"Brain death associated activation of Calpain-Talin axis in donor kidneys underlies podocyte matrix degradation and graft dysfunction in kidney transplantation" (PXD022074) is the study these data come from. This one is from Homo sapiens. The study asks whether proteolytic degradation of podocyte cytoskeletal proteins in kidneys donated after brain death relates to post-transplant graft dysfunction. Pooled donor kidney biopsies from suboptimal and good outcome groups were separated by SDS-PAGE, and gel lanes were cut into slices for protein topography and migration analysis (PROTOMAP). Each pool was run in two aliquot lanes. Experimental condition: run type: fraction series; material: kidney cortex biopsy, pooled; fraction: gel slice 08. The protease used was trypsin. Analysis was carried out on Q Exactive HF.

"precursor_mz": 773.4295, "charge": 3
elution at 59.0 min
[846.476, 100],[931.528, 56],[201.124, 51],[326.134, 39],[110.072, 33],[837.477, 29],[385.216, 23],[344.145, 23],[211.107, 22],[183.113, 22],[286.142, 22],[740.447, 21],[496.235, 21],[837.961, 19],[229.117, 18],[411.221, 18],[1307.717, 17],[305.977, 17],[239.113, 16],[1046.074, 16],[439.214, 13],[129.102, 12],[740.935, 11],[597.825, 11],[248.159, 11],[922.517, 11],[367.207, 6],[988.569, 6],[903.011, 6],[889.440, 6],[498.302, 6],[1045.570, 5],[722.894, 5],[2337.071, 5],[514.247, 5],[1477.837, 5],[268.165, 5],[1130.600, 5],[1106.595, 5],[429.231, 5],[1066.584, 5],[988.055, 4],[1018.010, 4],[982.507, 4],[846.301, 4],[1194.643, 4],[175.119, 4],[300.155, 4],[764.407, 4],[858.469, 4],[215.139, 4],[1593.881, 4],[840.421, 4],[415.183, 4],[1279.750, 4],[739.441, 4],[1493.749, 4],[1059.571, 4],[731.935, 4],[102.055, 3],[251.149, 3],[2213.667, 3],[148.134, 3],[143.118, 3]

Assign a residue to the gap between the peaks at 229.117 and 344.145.
A gap of 115.028 fits aspartate (D), residue mass 115.027.

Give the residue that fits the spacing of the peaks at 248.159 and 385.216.
Observed 137.057, residue mass 137.059, matched to histidine (H).

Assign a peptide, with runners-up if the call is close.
{"EVDIGIPDATGRLEILQIHTK": 0.99}

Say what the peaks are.
248.159 (y2), 385.216 (y3), 498.302 (y4), 739.441 (y6), 740.447 (y13++), 846.476 (y15++), 903.011 (y16++), 931.528 (y17++), 988.055 (y18++), 1045.570 (y19++), 229.117 (b2), 344.145 (b3), 514.247 (b5), 129.102 (y1-H2O), 367.207 (y3-H2O), 837.477 (y15-H2O++), 922.517 (y17-H2O++), 211.107 (b2-H2O), 326.134 (b3-H2O), 439.214 (b4-H2O), 496.235 (b5-H2O), 837.961 (b16-H2O++), 102.055 (a1), 201.124 (a2), 239.113 (int HT), 251.149 (int IH), 268.165 (int GIP), 110.072 (imm. H)